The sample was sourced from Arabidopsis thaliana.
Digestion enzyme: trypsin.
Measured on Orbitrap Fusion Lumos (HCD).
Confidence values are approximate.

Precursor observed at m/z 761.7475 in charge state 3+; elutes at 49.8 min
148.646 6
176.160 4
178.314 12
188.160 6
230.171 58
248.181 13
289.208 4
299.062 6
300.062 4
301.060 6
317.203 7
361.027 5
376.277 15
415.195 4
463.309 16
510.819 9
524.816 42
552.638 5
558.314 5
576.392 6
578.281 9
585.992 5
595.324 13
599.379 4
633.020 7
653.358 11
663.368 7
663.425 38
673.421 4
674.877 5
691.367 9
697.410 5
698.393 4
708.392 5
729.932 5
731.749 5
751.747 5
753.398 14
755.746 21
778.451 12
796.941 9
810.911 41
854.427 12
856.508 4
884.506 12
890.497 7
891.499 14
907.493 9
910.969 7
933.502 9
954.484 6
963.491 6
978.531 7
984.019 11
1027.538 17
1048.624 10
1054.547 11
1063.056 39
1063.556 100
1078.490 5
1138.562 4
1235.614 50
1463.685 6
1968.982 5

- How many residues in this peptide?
  Number of residues: 14.

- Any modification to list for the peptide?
  Yes. Reportable: a TMT 6/10/11-plex tag on the N-terminus, carbamidomethylation on C3, a TMT 6/10/11-plex tag on K5, carbamidomethylation on C7 and a TMT 6/10/11-plex tag on K14.

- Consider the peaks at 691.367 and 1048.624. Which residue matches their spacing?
  The gap is 357.257, which matches lysine (K) with a TMT 6/10/11-plex tag, residue mass 357.258.

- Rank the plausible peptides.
  (tmt)-STC(cam)IK(tmt)PC(cam)AEDSLSK(tmt)
Reliability: 0.99

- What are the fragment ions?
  {"cleaved tag": 230.171, "a1": 289.208, "b1": 317.203, "y1": 376.277, "y2": 463.309, "b5^2+": 524.816, "y3": 576.392, "b3": 578.281, "b7^2+": 653.358, "a4": 663.368, "y4": 663.425, "b4": 691.367, "b9^2+": 753.398, "p-H2O^3+": 755.746, "y5": 778.451, "y10^2+": 796.941, "b10^2+": 810.911, "b11^2+": 854.427, "y6": 907.493, "b12^2+": 910.969, "y12^2+": 933.502, "b13^2+": 954.484, "y7": 978.531, "y13^2+": 984.019, "b5": 1048.624, "y8": 1138.562, "y9": 1235.614}

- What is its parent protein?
  Fructokinase-like 2, chloroplastic (FLN2, F4I0K2), residues 320 to 333 (other genes whose proteins hold it: 3).

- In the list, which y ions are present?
  y1, y2, y3, y4, y5, y6, y7, y8, y9, y10, y12 and y13.

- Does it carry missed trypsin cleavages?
  No missed sites.

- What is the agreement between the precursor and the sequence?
  Calc. m/z 761.7479, error -0.5 ppm.